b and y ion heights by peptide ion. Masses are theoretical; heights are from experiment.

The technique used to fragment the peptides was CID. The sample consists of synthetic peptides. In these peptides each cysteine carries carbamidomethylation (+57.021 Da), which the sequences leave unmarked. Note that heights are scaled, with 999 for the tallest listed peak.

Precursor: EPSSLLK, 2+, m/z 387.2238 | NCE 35
147.113  999 (y1)
227.103  62 (b2)
260.197  937 (y2)
274.176  125 (y5++)
373.281  562 (y3)
460.313  437 (y4)
547.345  624 (y5)
644.398  62 (y6)

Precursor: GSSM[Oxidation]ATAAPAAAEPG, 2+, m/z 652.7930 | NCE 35
302.135  30 (y3)
373.172  20 (y4)
379.128  20 (b4)
444.209  30 (y5)
450.165  40 (b5)
515.246  20 (y6)
551.213  80 (b6)
612.299  999 (y7)
622.250  260 (b7)
683.336  370 (y8)
693.287  699 (b8)
754.373  120 (y9)
855.421  60 (y10)
861.377  50 (b10)
926.458  20 (y11)
932.414  80 (b11)
1003.451  100 (b12)
1132.494  729 (b13)

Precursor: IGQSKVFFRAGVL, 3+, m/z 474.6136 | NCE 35
171.113  30 (b2)
299.171  20 (b3)
307.187  10 (b6++)
359.229  20 (y4)
380.721  20 (b7++)
405.237  30 (y7++)
454.255  20 (b8++)
514.298  20 (b5)
515.330  20 (y5)
518.819  10 (y9++)
532.306  60 (b9++)
562.335  90 (y10++)
596.335  70 (b11++)
613.367  30 (b6)
626.364  210 (y11++)
645.870  999 (b12++)
654.875  979 (y12++)
662.398  90 (y6)
809.467  40 (y7)

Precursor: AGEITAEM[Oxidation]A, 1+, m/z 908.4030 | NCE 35
366.133  110 (y3)
371.193  20 (b4)
437.170  170 (y4)
472.240  60 (b5)
538.218  460 (y5)
543.277  210 (b6)
651.302  160 (y6)
672.320  729 (b7)
780.344  80 (y7)
819.355  999 (b8)
837.366  40 (y8)

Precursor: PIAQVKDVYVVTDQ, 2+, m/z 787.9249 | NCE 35
262.103  70 (y2)
282.181  20 (b3)
363.151  210 (y3)
410.240  70 (b4)
462.219  260 (y4)
507.785  30 (b9++)
509.308  150 (b5)
533.774  20 (y9++)
557.319  190 (b10++)
561.288  130 (y5)
583.309  20 (y10++)
606.853  310 (b11++)
637.403  90 (b6)
647.338  60 (y11++)
657.377  260 (b12++)
682.856  30 (y12++)
714.890  799 (b13++)
724.351  180 (y6)
739.398  30 (y13++)
752.430  140 (b7)
823.420  30 (y7)
851.499  260 (b8)
938.447  30 (y8)
1014.562  280 (b9)
1066.542  70 (y9)
1113.630  799 (b10)
1165.610  50 (y10)
1212.699  999 (b11)
1293.668  10 (y11)
1313.746  170 (b12)
1364.706  40 (y12)
1428.773  120 (b13)

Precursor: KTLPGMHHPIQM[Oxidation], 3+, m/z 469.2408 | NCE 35
166.053  150 (y1)
294.112  120 (y2)
383.207  10 (b7++)
389.687  10 (y6++)
451.737  120 (b8++)
455.207  20 (y7++)
500.263  40 (b9++)
504.249  120 (y4)
532.244  130 (y9++)
556.805  569 (b10++)
588.786  70 (y10++)
620.835  999 (b11++)
628.349  50 (b6)
639.310  360 (y11++)
641.308  20 (y5)
765.408  20 (b7)
902.466  10 (b8)

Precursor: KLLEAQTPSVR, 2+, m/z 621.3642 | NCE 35
242.186  70 (b2)
355.270  80 (b3)
361.219  20 (y3)
441.258  30 (b8++)
458.272  450 (y4)
484.313  110 (b4)
500.775  20 (y9++)
555.350  130 (b5)
557.317  50 (y10++)
559.320  370 (y5)
683.409  110 (b6)
687.378  440 (y6)
758.416  829 (y7)
784.456  180 (b7)
887.458  729 (y8)
968.541  20 (b9)
1000.542  999 (y9)
1067.609  110 (b10)
1113.626  529 (y10)

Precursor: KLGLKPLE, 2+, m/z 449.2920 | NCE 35
148.060  70 (y1)
242.186  150 (b2)
261.145  60 (y2)
299.208  30 (b3)
319.223  20 (b6++)
358.197  300 (y3)
375.765  280 (b7++)
385.245  90 (y7++)
412.292  240 (b4)
486.292  110 (y4)
540.387  230 (b5)
599.376  30 (y5)
637.440  20 (b6)
656.398  939 (y6)
750.524  160 (b7)
769.482  999 (y7)

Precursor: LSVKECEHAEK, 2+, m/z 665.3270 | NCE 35
201.123  17 (b2)
276.155  85 (y2)
347.193  169 (y3)
428.287  68 (b4)
484.251  322 (y4)
492.234  186 (b8++)
515.735  610 (y8++)
527.753  119 (b9++)
557.329  186 (b5)
565.269  779 (y9++)
592.274  796 (b10++)
608.785  593 (y10++)
613.294  305 (y5)
717.360  51 (b6)
773.325  474 (y6)
846.403  237 (b7)
902.367  999 (y7)
983.461  339 (b8)
1030.462  390 (y8)
1054.499  305 (b9)
1129.531  68 (y9)
1183.541  237 (b10)

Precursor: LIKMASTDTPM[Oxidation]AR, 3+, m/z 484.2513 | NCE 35
175.119  29 (y1)
227.175  294 (b2)
246.156  455 (y2)
296.150  132 (y5++)
322.694  15 (b6++)
353.663  59 (y6++)
355.270  73 (b3)
373.217  103 (b7++)
393.191  73 (y3)
404.187  44 (y7++)
430.731  309 (b8++)
447.703  59 (y8++)
490.244  999 (y4)
548.742  29 (y10++)
557.348  176 (b5)
591.292  264 (y5)
603.299  838 (b11++)
612.789  573 (y11++)
644.380  132 (b6)
669.331  44 (y12++)
706.319  147 (y6)
745.428  132 (b7)
860.455  118 (b8)
961.502  132 (b9)

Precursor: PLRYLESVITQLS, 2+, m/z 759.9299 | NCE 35
347.193  80 (y3)
367.245  60 (b3)
386.721  20 (b6++)
430.237  80 (b7++)
448.240  220 (y4)
479.771  90 (b8++)
530.309  50 (b4)
536.313  90 (b9++)
561.324  240 (y5)
586.837  310 (b10++)
643.393  290 (b5)
650.867  50 (b11++)
654.862  110 (y11++)
660.393  60 (y6)
707.409  80 (b12++)
711.404  70 (y12++)
747.425  60 (y7)
772.435  240 (b6)
859.467  110 (b7)
876.467  50 (y8)
958.536  519 (b8)
989.551  30 (y9)
1071.620  999 (b9)
1152.615  30 (y10)
1172.667  320 (b10)
1308.716  10 (y11)